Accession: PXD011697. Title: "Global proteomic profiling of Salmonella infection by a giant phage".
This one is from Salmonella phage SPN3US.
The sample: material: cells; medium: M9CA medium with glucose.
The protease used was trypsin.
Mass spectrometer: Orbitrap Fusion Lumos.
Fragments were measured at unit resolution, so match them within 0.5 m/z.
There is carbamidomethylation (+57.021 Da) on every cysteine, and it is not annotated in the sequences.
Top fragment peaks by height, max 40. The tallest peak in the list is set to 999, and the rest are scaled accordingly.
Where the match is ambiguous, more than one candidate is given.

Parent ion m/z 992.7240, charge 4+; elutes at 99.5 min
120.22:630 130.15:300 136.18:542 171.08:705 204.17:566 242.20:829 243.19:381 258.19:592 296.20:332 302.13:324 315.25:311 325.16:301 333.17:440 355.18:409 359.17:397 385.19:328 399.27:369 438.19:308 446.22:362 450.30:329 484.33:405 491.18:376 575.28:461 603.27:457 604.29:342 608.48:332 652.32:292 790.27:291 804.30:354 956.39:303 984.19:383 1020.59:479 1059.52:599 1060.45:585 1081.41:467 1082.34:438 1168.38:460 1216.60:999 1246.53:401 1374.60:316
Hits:
#1 IGSFEAALLAYVDRDHAPLM[+15.9949]QEIN[+0.9840]QSGGYNDEIEGK (30%)
#2 IGSFEAALLAYVDRDHAPLM[+15.9949]Q[+0.9840]EINQSGGYNDEIEGK (20%)
#3 IGSFEAALLAYVDRDHAPLM[+15.9949]QEINQSGGYNDEIEGK with an M+1 precursor (15%)
#4 IGSFEAALLAYVDRDHAPLM[+15.9949]QEINQ[+0.9840]SGGYNDEIEGK (15%)
Observed mass: 3966.867 Da
What each peak is for the first candidate:
120.22 630 Imm-F
130.15 300 ?
136.18 542 Imm-Y
171.08 705 b2
204.17 566 y2
242.20 829 ?
243.19 381 ?
258.19 592 b3
296.20 332 ?
302.13 324 ?
315.25 311 ?
325.16 301 ?
333.17 440 y3
355.18 409 ?
359.17 397 ?
385.19 328 ?
399.27 369 ?
438.19 308 ?
446.22 362 y4
450.30 329 ?
484.33 405 y8^2
491.18 376 ?
575.28 461 y5
603.27 457 ?
604.29 342 ?
608.48 332 ?
652.32 292 ?
790.27 291 ?
804.30 354 y7
956.39 303 ?
984.19 383 ?
1020.59 479 b19^2
1059.52 599 ?
1060.45 585 ?
1081.41 467 y10
1082.34 438 ?
1168.38 460 y11
1216.60 999 ?
1246.53 401 ?
1374.60 316 ?